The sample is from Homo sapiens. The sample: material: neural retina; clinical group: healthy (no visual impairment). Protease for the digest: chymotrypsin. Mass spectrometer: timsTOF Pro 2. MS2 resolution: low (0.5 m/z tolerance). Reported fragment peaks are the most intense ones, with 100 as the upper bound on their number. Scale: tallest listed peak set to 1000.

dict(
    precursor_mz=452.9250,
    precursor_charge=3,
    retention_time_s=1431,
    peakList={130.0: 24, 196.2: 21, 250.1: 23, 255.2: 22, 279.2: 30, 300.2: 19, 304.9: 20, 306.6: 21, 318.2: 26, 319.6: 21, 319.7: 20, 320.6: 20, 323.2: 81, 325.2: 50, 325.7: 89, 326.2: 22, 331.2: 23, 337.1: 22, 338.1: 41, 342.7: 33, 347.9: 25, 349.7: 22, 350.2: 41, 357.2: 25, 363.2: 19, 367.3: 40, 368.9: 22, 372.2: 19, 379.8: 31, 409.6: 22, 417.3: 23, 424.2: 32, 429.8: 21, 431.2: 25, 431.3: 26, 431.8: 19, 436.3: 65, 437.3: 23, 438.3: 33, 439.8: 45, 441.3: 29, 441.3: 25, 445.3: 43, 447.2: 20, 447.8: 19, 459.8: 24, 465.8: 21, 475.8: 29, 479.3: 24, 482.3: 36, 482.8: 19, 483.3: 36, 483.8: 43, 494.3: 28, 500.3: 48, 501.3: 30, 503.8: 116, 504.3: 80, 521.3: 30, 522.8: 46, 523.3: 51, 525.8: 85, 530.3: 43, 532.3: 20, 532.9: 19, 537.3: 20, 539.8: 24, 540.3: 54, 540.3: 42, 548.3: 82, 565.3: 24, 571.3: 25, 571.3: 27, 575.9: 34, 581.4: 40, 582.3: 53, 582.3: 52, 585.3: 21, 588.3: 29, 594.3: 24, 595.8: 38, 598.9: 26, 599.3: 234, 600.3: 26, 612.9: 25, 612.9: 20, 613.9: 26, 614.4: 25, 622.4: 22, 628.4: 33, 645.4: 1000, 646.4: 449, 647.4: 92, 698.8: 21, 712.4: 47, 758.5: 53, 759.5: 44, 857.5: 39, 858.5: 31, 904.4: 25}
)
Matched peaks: 279.2 -> y2 +PY, 548.3 -> y4 +RL, 645.4 -> y5 +P, 323.2 -> y5++, 758.5 -> y6 +L, 857.5 -> y7 +V, 372.2 -> b3 +NQE, 500.3 -> b4 +K, 599.3 -> b5 +V, 712.4 -> b6 +L, 600.3 -> b5 isotope, 646.4 -> y5 isotope
Sequence: NQEKVLPRLPY
ID confidence: secure
Modified residues: none
Elemental formula: C62H101N17O17
Precursor error: -2.2 ppm
Share of listed intensity explained: 42%
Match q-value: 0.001
Protein match: Secretogranin-2 (SCG2, P13521)
Protein positions: 458-468
Taxon: Homo sapiens
Neutral mass: 1355.753 Da